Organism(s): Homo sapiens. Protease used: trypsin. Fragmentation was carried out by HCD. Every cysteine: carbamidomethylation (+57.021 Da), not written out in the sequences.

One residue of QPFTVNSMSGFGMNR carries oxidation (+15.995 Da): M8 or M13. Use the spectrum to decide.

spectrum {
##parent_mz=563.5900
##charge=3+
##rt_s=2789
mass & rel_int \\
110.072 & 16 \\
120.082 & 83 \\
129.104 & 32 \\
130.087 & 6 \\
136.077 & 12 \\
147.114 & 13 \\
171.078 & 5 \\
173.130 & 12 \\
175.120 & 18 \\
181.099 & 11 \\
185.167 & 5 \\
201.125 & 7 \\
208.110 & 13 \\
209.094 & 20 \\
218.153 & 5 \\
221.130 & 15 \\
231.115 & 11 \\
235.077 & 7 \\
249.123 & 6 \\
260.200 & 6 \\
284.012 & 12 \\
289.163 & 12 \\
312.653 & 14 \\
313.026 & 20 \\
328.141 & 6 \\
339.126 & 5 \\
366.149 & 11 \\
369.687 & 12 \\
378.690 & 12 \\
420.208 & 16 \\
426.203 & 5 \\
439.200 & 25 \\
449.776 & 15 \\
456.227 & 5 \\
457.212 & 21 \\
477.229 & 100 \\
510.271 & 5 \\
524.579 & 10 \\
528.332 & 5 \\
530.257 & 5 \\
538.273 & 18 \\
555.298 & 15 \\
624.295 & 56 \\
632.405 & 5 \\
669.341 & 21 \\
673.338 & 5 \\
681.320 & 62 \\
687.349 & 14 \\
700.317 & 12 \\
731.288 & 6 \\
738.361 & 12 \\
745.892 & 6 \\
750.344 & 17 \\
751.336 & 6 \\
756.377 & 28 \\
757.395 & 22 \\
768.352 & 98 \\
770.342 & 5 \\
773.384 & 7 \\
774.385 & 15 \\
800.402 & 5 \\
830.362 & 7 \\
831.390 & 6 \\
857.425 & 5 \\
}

M8 fits y4 at 477.229, y6 at 681.320 and y7 at 768.352; the alternative, M13, fails to. Modified at M8: QPFTVNSM[+15.9949]SGFGMNR.

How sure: 90%
Peak assignments: 120.082 Imm-F, 173.130 internal TV-CO, 175.120 y1, 201.125 internal TV, 208.110 b2-H2O, 209.094 b2-NH3, 221.130 internal FT-CO, 231.115 internal FT-H2O, 235.077 internal SM[+15.9949], 249.123 internal FT, 289.163 y2, 312.653 y5^2+, 420.208 y3, 456.227 b4-H2O, 457.212 b4-NH3, 477.229 y4, 555.298 b5-H2O, 624.295 y5, 669.341 b6-H2O, 681.320 y6, 687.349 b6, 750.344 y7-H2O, 751.336 y7-NH3, 756.377 b7-H2O, 768.352 y7, 774.385 b7, 857.425 b8-CH4SO